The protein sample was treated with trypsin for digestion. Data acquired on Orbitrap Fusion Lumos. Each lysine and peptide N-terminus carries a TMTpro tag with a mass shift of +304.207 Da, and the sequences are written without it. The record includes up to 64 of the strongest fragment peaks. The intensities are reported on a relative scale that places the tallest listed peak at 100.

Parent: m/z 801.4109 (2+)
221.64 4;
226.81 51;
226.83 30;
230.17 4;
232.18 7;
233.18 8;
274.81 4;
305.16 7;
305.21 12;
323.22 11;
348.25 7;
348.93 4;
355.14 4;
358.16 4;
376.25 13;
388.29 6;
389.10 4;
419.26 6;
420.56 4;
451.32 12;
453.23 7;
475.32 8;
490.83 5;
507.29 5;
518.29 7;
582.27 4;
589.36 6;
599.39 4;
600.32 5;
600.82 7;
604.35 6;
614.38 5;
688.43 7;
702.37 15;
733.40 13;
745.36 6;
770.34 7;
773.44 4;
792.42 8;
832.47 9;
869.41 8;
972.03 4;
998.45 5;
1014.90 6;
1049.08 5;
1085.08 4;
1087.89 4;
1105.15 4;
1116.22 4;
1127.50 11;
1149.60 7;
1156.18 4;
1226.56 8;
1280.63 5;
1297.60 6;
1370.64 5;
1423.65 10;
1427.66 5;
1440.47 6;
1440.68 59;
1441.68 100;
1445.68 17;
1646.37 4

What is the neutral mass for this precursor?
A neutral mass of 1600.807 Da follows from (m/z − 1.00728) × 2.

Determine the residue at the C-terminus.
R = arginine.

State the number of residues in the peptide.
It has 11 residues.

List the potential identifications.
AVEQ(deam)VSTEMFR (prob. 99%)

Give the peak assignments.
* 453.23 = y3
* 582.27 = y4
* 770.34 = y6
* 869.41 = y7
* 998.45 = y8
* 1127.50 = y9
* 1226.56 = y10
* 376.25 = b1
* 475.32 = b2
* 604.35 = b3
* 733.40 = b4
* 832.47 = b5
* 1149.60 = b8
* 1280.63 = b9
* 305.16 = y2-NH3
* 348.25 = a1
* 358.16 = int. VEQ(deam)
* 305.21 = tag ion

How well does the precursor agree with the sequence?
The theoretical value, m/z 801.4119, yields a relative error of -1.2 ppm.

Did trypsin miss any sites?
It has none.

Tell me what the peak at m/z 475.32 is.
m/z: 475.32 | Ion: b2 | Description: the first 2 residues (AV), charge 1+

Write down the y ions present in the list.
y3, y4, y6, y7, y8, y9 and y10.